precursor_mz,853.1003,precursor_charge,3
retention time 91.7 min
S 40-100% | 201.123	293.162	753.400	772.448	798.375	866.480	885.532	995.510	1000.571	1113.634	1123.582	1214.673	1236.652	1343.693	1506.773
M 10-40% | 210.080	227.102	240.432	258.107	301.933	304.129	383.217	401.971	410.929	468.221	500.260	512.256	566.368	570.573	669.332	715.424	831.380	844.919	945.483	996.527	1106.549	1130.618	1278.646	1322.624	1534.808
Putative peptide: (ac)-HLNYVEFTQFLQELQLEHAR
Estimated confidence: toss-up, 55%
Neutral mass: 2556.279 Da
What each peak is: y(3) = 383.217; y(4) = 512.256; y(6) = 753.400; y(7) = 866.480; y(8) = 995.510; y(9) = 1123.582; y(10) = 1236.652; b(2) = 293.162; b(5) = 669.332; b(6) = 798.375; y(9)-17 = 1106.549

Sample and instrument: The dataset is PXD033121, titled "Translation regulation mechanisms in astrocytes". Species sampled: Mus musculus. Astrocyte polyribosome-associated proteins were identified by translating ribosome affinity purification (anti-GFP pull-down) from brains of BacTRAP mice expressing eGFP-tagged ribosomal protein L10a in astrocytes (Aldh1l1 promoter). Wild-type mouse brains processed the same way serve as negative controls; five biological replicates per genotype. enzyme=trypsin. The peptide ions were fragmented by HCD; the mass spectrometer was Q Exactive HF.